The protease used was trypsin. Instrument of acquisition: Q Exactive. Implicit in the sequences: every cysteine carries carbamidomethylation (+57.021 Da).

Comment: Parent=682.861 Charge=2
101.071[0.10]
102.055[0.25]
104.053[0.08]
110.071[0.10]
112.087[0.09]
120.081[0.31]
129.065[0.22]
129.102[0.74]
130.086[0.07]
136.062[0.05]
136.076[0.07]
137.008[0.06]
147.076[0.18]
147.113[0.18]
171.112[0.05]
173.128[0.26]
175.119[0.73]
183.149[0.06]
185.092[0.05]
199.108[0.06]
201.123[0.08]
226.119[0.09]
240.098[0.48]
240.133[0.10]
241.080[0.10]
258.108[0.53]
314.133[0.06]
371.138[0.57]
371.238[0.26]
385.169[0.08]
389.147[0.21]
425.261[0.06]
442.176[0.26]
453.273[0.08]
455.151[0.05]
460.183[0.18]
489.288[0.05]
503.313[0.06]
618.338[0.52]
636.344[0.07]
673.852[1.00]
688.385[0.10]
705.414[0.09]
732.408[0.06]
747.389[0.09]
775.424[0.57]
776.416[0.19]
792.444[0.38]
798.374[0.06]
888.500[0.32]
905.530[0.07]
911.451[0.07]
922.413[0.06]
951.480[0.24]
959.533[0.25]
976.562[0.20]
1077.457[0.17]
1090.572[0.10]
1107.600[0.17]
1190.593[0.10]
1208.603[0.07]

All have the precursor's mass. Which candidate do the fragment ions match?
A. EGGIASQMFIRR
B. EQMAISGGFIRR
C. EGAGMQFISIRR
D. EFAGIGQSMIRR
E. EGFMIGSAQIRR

B, that is, EQMAISGGFIRR.

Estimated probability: 99%
Peak assignments:
175.119: y(1)
705.414: y(6)
792.444: y(7)
905.530: y(8)
453.273: y(8)²⁺
976.562: y(9)
1107.600: y(10)
618.338: y(11)²⁺
258.108: b(2)
389.147: b(3)
460.183: b(4)
1190.593: b(11)
688.385: y(6)-NH3
775.424: y(7)-NH3
888.500: y(8)-NH3
959.533: y(9)-NH3
1090.572: y(10)-NH3
240.098: b(2)-H2O
241.080: b(2)-NH3
371.138: b(3)-H2O
442.176: b(4)-H2O
102.055: a(1)
673.852: precursor-H2O²⁺
173.128: int(IS-CO)
201.123: int(IS)
101.071: immonium Q
104.053: immonium M
112.087: immonium R-NH3
120.081: immonium F